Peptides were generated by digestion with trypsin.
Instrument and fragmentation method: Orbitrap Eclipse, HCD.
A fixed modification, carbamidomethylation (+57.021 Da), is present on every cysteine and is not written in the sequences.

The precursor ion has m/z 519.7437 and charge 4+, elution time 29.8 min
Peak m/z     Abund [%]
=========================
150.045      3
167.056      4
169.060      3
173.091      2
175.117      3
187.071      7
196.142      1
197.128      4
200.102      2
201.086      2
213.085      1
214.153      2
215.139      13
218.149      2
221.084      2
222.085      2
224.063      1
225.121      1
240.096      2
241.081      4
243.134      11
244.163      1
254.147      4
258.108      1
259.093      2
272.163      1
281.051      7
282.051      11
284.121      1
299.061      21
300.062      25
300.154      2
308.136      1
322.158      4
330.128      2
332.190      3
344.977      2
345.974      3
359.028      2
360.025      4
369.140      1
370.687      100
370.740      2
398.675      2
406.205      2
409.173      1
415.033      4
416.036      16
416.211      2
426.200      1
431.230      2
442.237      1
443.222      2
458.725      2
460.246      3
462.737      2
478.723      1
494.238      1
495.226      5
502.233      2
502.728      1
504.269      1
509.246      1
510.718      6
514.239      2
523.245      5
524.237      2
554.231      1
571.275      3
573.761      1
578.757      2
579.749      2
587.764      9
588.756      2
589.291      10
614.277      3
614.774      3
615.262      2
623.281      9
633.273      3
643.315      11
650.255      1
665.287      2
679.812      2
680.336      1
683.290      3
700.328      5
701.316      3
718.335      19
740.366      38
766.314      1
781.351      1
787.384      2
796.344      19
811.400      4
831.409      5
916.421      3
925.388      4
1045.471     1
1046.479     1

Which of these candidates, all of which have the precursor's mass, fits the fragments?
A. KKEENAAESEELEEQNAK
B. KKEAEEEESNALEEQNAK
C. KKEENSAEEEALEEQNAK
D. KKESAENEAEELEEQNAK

Option C, KKEENSAEEEALEEQNAK. Matched b and y ions stand at 11 for A, 10 for B, 16 for C and 14 for D.

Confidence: good, 90%
Annotation: 218.15 y2; 332.19 y3; 460.25 y4; 589.29 y5; 718.34 y6; 831.41 y7; 416.21 y7 2+; 781.35 y14 2+; 787.38 b7; 916.42 b8; 458.73 b8 2+; 1045.47 b9; 523.25 b9 2+; 587.76 b10 2+; 623.28 b11 2+; 679.81 b12 2+; 442.24 y4-H2O; 443.22 y4-NH3; 571.28 y5-H2O; 700.33 y6-H2O; 701.32 y6-NH3; 514.24 b9-H2O 2+; 578.76 b10-H2O 2+; 614.28 b11-H2O 2+; 614.77 b11-NH3 2+; 1046.48 b9 isotope
Looks chimeric with: EGIPPDQQR/2 at m/z 520.26, with 175.12 y1; 187.07 b2; 300.15 b3; 431.23 y3; 643.32 y5; 740.37 y6